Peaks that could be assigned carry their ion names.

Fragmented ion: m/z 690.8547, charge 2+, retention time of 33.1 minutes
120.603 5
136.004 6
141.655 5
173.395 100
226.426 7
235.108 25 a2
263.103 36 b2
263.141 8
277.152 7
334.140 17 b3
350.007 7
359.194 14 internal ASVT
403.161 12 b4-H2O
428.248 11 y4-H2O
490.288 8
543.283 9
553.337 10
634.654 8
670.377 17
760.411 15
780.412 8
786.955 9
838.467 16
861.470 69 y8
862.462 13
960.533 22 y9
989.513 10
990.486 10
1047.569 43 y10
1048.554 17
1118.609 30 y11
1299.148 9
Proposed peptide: DFASVTNTVDLAK
ID confidence: high
Modifications: none; Monoisotopic mass: 1379.6933 Da; Precursor error: +1.1 ppm; Explained intensity: 48%; Source protein: Ferritin-like domain protein (FEAC_11960, A0A0D8FUW5); Location: 179-191; Organism: Ferrimicrobium acidiphilum

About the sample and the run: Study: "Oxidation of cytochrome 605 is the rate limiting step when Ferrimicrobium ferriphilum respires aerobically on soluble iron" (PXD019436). The sample derives from Ferrimicrobium acidiphilum DSM 19497. Recorded for this sample: run type: fraction series; strain: DSM 19497; material: cells; fraction: basic reverse phase fraction 08. Proteins were cut into peptides with trypsin. Instrument: Orbitrap Fusion, HCD.